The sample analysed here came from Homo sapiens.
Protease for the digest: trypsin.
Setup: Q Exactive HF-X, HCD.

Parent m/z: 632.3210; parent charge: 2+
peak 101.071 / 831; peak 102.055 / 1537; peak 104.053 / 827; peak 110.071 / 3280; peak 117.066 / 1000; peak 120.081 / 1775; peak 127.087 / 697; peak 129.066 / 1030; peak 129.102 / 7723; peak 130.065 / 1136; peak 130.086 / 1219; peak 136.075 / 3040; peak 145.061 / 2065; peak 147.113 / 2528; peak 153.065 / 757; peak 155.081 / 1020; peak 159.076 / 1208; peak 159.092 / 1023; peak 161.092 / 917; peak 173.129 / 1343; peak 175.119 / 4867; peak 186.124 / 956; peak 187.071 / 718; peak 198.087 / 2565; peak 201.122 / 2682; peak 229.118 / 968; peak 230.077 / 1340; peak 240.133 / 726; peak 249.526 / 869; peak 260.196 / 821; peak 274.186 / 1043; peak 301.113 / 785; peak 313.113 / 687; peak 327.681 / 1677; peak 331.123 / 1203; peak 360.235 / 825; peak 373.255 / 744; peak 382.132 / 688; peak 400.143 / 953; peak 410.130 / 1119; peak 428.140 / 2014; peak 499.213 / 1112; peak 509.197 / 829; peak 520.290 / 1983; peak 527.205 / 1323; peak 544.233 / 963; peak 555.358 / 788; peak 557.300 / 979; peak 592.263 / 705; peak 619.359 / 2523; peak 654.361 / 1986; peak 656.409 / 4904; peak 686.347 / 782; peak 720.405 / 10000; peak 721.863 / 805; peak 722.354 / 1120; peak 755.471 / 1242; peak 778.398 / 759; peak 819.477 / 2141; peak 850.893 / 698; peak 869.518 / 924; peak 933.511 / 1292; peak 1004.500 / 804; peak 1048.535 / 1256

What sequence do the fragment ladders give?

The precursor ion at m/z 632.3210 carries charge 2+, so its neutral mass is 1262.627 Da.

y series from the C-terminal end, starting value H2O + H+ (19.018):
y1 175.119: +156.101 = R
y2 274.186: +99.067 = V
y3 373.255: +99.069 = V
y4 520.290: +147.035 = M(+15.99)
y5 619.359: +99.069 = V
y6 720.405: +101.046 = T
y7 819.477: +99.072 = V
y8 933.511: +114.034 = N
y9 1048.535: +115.024 = D
Intact peptide (MH+) less the final y ion: 215.10 = a gap consistent with N + T, or Q + S

The b-ion series, read from the N-terminus, with a start of 1.007 (one proton):
b2 145.061: +144.054 = a gap consistent with G + S
b 331.123: +186.062 = a gap consistent with W, or A + D, or E + G
b 544.233: +213.110 = a gap consistent with G + R, or N + V

Given the precursor mass, the b ion at 145.061 and the y ion at 1048.535 break bonds that are 71.05 apart: A

Combined: [144.054 Da]ADNVTVM[+15.9949]VVR. These steps give only the mass of each gap.

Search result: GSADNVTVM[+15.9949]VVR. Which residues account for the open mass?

Gap 144.054 -> GS (144.053)
Its calculated mass is 1262.629 Da, and the precursor gives 1262.627.

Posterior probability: 99%
Ion assignments: 104.053 [imm. M]; 117.066 [a(2)]; 145.061 [b(2)]; 175.119 [y(1)]; 198.087 [b(3)-H2O]; 274.186 [y(2)]; 301.113 [int. ADN]; 313.113 [b(4)-H2O]; 331.123 [b(4)]; 373.255 [y(3)]; 428.140 [b(5)-NH3]; 520.290 [y(4)]; 527.205 [b(6)-NH3]; 544.233 [b(6)]; 555.358 [y(5)-CH4SO]; 619.359 [y(5)]; 656.409 [y(6)-CH4SO]; 720.405 [y(6)]; 755.471 [y(7)-CH4SO]; 819.477 [y(7)]; 869.518 [y(8)-CH4SO]; 933.511 [y(8)]; 1048.535 [y(9)]